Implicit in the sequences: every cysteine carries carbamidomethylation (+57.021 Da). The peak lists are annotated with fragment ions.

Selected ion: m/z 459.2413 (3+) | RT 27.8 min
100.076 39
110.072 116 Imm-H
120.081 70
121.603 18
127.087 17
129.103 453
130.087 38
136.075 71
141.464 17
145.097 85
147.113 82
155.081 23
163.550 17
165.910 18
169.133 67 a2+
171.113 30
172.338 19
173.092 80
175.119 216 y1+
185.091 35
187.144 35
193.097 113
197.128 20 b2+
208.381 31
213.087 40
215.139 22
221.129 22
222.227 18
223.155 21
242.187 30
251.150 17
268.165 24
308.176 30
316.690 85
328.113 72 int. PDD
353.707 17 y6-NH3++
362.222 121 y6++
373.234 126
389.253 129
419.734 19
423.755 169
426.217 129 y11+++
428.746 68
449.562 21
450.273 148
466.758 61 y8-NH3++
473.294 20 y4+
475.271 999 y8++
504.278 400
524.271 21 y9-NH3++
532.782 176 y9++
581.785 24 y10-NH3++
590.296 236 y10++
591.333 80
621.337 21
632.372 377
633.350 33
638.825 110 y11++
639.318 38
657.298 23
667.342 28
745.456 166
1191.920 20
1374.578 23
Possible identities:
- VPDDPEHLAARR | 99%
Intensity explained: 41% | Bond coverage: 7 of 11 | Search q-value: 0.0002 | Observed mass: 1374.702 Da | Residues the ladder does not order: P5-E6, H7-L8, A9-R11

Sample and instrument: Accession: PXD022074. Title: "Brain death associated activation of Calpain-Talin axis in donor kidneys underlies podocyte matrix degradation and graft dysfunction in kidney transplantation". Sample origin: Homo sapiens. The study asks whether proteolytic degradation of podocyte cytoskeletal proteins in kidneys donated after brain death relates to post-transplant graft dysfunction. Pooled donor kidney biopsies from suboptimal and good outcome groups were separated by SDS-PAGE, and gel lanes were cut into slices for protein topography and migration analysis (PROTOMAP). Each pool was run in two aliquot lanes. The sample: run type: fraction series; material: kidney cortex biopsy, pooled; fraction: gel slice 17. Proteolysis: trypsin. The mass spectrometer was Q Exactive HF.